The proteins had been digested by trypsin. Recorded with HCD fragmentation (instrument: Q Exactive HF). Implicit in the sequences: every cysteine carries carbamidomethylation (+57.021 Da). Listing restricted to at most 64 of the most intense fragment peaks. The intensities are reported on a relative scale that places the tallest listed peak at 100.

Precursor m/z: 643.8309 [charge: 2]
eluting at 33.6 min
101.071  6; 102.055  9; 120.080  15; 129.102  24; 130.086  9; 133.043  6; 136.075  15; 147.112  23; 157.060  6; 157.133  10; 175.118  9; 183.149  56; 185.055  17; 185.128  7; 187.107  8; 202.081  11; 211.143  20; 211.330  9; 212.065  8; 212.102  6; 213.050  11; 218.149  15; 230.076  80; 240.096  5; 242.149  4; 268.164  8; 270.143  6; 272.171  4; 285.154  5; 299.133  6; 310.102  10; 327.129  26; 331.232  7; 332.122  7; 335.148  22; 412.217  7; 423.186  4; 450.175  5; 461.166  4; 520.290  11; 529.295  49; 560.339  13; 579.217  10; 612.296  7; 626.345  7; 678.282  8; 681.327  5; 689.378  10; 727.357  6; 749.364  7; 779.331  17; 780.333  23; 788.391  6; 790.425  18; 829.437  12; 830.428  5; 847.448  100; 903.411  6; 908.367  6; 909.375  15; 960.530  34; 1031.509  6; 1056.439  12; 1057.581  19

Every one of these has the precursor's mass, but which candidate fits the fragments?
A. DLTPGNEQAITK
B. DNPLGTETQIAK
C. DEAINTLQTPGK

The answer is B.

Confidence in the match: almost certain
Peak annotations:
imm(Q): 101.07
imm(E): 102.06
y1-H2O+: 129.10
y1-NH3+: 130.09
y1+: 147.11
int(IA-CO): 157.13
int(PL-CO): 183.15
int(IA): 185.13
a2+: 202.08
int(PL): 211.14
b2-H2O+: 212.07
int(NP): 212.10
b2-NH3+: 213.05
y2+: 218.15
b2+: 230.08
int(QI): 242.15
int(PLG): 268.16
a3+: 299.13
b3-NH3+: 310.10
b3+: 327.13
y3+: 331.23
b4-NH3+: 423.19
y10-H2O++: 520.29
y10++: 529.30
y5+: 560.34
y6+: 689.38
y7+: 790.43
y8-H2O+: 829.44
y8-NH3+: 830.43
y8+: 847.45
y9+: 960.53
y10+: 1057.58